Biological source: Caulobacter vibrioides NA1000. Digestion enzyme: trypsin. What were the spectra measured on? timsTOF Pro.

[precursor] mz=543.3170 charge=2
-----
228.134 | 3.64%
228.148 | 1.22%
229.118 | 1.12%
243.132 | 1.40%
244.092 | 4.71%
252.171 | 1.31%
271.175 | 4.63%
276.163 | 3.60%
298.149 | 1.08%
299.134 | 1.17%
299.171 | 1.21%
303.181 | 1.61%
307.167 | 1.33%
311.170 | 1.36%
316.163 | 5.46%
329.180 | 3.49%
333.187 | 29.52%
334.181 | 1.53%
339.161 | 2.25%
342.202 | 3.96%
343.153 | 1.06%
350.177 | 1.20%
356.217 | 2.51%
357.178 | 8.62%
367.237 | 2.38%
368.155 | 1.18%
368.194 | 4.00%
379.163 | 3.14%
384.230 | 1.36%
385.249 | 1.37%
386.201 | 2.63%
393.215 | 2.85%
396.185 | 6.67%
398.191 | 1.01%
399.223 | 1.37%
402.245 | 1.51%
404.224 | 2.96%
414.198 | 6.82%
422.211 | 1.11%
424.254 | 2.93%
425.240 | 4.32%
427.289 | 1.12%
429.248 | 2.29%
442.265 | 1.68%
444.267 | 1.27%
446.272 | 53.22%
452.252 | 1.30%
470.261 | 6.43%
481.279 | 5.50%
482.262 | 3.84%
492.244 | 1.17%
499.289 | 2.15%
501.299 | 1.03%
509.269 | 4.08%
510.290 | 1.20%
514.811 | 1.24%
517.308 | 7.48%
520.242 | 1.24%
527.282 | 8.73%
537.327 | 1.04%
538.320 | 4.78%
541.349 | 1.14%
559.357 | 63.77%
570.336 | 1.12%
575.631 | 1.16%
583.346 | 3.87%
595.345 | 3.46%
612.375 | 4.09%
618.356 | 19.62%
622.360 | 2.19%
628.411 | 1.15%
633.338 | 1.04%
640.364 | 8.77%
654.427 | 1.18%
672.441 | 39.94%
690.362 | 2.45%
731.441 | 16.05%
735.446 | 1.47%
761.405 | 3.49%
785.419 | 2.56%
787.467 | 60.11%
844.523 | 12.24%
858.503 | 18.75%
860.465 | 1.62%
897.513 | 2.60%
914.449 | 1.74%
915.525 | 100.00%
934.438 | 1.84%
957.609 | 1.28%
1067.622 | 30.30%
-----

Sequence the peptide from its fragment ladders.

From precursor m/z 543.3170 and charge 2+, the neutral mass comes to 1084.619 Da.

y series read C-terminus first; origin at water plus a proton (19.018):
y2 276.163: +257.145 = a gap consistent with E + K, or R + T
y3 333.187: +57.024 = G
y4 446.272: +113.085 = L/I
y5 559.357: +113.085 = L/I
y6 672.441: +113.084 = L/I
y7 787.467: +115.026 = D
y8 858.503: +71.036 = A
y9 915.525: +57.022 = G
From the final y ion to the full peptide (MH+): 170.10 = a gap consistent with A + V, or G + L/I

The b series goes from the N-terminus, and its starting value is a proton (1.007):
b? 228.134: +227.127 = a gap consistent with A + R, or L/I + N, or Q + V
b? 299.171: +71.037 = A
b? 414.198: +115.027 = D
b? 527.282: +113.084 = L/I
b? 640.364: +113.082 = L/I

Reading, N- to C-terminus: [170.10 Da]GADLLLG[257.145 Da] (unresolved stretches are given as masses). Any L could be I.

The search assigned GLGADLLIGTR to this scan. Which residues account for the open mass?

- GL: calculated 170.106, observed 170.10
- TR: calculated 257.149, observed 257.145
Calculated mass 1084.624 Da; observed 1084.619 Da.

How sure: 99%
Fragment assignments: 276.16 [y2]; 333.19 [y3]; 446.27 [y4]; 559.36 [y5]; 672.44 [y6]; 787.47 [y7]; 858.50 [y8]; 915.53 [y9]; 514.81 [y10++]; 228.13 [b3]; 299.17 [b4]; 414.20 [b5]; 527.28 [b6]; 640.36 [b7]; 316.16 [y3-NH3]; 429.25 [y4-NH3]; 541.35 [y5-H2O]; 271.18 [y5-H2O++]; 654.43 [y6-H2O]; 897.51 [y9-H2O]; 396.19 [b5-H2O]; 509.27 [b6-H2O]; 622.36 [b7-H2O]; 735.45 [b8-H2O]; 386.20 [a5]; 499.29 [a6]; 612.38 [a7]; 229.12 [DL internal]; 244.09 [GAD internal]; 342.20 [DLL internal]; 357.18 [LGAD internal]